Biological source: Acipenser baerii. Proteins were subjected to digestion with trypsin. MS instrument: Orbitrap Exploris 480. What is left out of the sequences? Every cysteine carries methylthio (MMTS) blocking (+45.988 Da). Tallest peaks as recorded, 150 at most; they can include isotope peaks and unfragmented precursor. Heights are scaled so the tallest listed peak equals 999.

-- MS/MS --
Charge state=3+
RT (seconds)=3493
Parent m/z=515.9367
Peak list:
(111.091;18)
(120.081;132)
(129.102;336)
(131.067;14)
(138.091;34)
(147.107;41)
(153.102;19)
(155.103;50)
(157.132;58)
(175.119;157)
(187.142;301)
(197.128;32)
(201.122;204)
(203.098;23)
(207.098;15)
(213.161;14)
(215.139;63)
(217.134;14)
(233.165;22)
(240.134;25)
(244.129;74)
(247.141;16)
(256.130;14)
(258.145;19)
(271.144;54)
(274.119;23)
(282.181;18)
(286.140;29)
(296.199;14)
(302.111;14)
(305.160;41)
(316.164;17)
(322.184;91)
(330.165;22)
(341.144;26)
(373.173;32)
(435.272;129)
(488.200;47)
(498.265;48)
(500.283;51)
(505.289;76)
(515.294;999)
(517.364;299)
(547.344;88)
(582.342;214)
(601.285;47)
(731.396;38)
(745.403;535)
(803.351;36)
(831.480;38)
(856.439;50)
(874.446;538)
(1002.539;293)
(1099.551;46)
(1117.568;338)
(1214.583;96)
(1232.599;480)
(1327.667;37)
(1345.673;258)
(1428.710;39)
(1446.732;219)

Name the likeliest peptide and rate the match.
VTLDDKEYFLFR (99%)

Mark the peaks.
ion	m/z
Imm-F	120.081
y1	175.119
int TL-H2O	197.128
b2	201.122
int TL	215.139
int KE-H2O	240.134
int DK	244.129
int KE	258.145
b3-H2O	296.199
y2-NH3	305.160
y2	322.184
int TLD	330.165
int DKE	373.173
y3	435.272
int DDKE	488.200
y4	582.342
y5	745.403
y6-H2O	856.439
y6	874.446
y7	1002.539
y8-H2O	1099.551
y8	1117.568
y9-H2O	1214.583
y9	1232.599
y10-H2O	1327.667
y10	1345.673
y11-H2O	1428.710
y11	1446.732

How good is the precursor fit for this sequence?
Theoretical m/z 515.9364; mass error +0.5 ppm.